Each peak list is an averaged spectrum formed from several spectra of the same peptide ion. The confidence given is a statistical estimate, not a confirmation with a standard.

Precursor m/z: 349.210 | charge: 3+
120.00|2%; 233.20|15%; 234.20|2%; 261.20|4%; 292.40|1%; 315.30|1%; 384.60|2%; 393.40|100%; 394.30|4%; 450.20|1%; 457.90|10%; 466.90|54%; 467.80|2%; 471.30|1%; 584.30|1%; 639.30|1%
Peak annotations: 120.00 imm F, 233.20 a2, 261.20 b2, 393.40 y7(2+), 457.90 y8-H2O(2+), 466.90 y8(2+), 471.30 y4
Peptide: LFSNLRPAK - 0.99
Modified residues: none
Calculated monoisotopic mass: 1044.6080 Da
Bond coverage: 3 of 8
Species: Escherichia coli
Residues the ladder does not order: S3-L5, R6-K9

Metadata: The analysed material came from Escherichia coli. Method used for fragmentation: CID. Fragments were measured at unit resolution, so match them within 0.5 m/z.